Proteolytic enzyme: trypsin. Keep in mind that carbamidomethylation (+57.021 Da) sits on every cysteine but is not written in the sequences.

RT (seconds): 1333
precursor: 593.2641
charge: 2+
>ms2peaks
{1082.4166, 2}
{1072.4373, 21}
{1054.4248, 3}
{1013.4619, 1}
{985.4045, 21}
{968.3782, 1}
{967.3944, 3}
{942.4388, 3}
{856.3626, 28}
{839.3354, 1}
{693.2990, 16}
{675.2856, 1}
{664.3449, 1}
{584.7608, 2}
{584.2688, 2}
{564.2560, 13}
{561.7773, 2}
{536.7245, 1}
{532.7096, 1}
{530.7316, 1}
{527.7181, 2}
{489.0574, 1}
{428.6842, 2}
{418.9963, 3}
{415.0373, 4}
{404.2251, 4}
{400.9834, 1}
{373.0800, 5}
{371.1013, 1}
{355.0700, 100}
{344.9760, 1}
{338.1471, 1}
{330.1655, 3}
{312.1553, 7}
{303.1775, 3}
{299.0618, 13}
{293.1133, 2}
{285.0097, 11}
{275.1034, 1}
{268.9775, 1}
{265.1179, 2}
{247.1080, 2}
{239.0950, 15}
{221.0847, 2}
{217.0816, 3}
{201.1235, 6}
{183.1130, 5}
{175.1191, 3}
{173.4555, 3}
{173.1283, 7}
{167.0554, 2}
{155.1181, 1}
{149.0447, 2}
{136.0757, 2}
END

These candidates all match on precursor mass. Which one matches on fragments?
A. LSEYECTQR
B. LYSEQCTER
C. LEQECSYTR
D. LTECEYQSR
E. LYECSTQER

Candidate A, LSEYECTQR. Matches among the b and y ions: 12 for A, 4 for B, 3 for C, 3 for D and 3 for E.

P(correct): 99%
Ions assigned: 856.3626: y6 | 985.4045: y7 | 1072.4373: y8 | 693.2990: y5 | 564.2560: y4 | 173.1283: a2 | 312.1553: b3-H2O | 201.1235: b2 | 183.1130: b2-H2O | 404.2251: y3 | 217.0816: int. SE | 967.3944: y7-H2O | 303.1775: y2 | 1054.4248: y8-H2O | 330.1655: b3 | 175.1191: y1 | 428.6842: y6(2+) | 293.1133: int. EY | 136.0757: imm Y | 265.1179: int. EY-CO | 527.7181: y8-H2O(2+) | 536.7245: y8(2+) | 675.2856: y5-H2O | 338.1471: y5-H2O(2+) | 968.3782: y7-NH3 | 275.1034: int. EY-H2O | 839.3354: y6-NH3